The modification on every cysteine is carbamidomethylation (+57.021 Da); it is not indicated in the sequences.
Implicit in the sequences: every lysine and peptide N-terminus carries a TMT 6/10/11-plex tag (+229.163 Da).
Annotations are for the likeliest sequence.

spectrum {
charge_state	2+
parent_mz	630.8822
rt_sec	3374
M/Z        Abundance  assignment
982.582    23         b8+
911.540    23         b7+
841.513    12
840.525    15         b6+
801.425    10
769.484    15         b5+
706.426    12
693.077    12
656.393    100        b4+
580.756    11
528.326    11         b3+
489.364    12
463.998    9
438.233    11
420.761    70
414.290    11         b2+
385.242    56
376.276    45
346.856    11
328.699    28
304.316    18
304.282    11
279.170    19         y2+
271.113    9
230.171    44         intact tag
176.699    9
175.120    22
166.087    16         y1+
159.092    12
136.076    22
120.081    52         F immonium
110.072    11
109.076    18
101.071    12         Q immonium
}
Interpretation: AINQIAAALF
Certainty: very strong
Elemental formula: C56[13C]4H98N13[15N]O15
Calculated mass: 1259.7441 Da
Error: +4.6 ppm
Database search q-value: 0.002
From protein: Nck-associated protein 1 (Nckap1, P55161)
Protein's organism: Rattus norvegicus
Precursor neutral mass: 1259.750 Da
Order not fixed by the main ion series: A1-I2

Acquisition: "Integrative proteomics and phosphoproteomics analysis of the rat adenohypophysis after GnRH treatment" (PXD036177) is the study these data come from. Biological source: Rattus norvegicus. Sample details: material: adenohypophysis; multiplexed conditions: negative control and GnRH (gonadorelin) treated. The digestion used trypsin. Instrument and fragmentation method: Q Exactive HF, HCD.